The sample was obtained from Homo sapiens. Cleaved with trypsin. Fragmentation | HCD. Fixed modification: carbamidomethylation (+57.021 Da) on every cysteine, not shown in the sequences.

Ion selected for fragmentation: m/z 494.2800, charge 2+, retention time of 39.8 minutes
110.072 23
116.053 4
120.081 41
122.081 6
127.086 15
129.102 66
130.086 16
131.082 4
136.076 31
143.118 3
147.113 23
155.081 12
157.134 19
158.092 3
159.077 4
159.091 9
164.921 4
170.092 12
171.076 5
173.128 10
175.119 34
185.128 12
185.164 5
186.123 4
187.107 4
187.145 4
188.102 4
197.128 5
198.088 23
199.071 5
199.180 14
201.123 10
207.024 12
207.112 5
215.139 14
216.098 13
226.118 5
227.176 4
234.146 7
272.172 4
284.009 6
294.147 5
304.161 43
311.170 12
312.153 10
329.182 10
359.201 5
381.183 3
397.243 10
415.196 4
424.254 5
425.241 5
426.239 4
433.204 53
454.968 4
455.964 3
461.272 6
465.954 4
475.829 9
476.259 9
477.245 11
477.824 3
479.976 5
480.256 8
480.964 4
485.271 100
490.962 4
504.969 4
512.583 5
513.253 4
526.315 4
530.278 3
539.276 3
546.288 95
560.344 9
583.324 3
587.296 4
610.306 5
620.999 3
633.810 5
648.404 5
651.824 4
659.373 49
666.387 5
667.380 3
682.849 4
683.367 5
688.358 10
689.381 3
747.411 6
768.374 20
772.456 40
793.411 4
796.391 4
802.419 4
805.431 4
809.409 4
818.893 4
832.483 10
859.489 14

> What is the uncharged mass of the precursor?
986.545 Da. Working: subtract the proton mass 1.00728 from the m/z, then multiply by 2.

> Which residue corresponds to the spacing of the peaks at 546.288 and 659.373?
Observed difference: 113.085. Matching residue: leucine or isoleucine (L/I). Residue mass: 113.084.

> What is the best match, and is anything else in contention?
QSLLLEER (99%)

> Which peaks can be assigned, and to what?
m/z 485.271: p-H2O²⁺
m/z 546.288: y4
m/z 433.204: y3
m/z 659.373: y5
m/z 304.161: y2
m/z 772.456: y6
m/z 175.119: y1
m/z 198.088: b2-H2O
m/z 859.489: y7
m/z 199.180: internal-LL-CO
m/z 216.098: b2
m/z 311.170: b3-H2O
m/z 201.123: internal-SL
m/z 173.128: internal-SL-CO
m/z 329.182: b3
m/z 312.153: b3-NH3
m/z 425.241: b4-NH3
m/z 199.071: b2-NH3
m/z 424.254: b4-H2O
m/z 666.387: b6-H2O
m/z 227.176: internal-LL
m/z 188.102: a2
m/z 415.196: y3-H2O
m/z 158.092: y1-NH3

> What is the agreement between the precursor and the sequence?
That is an error of +5.9 ppm, since the calculated m/z is 494.2771.

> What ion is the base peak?
Peak m/z 485.271 -> p-H2O²⁺: the whole peptide after loss of water.

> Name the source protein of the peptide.
Ankyrin repeat domain-containing protein 26 (ANKRD26, Q9UPS8), residues 1185 to 1192.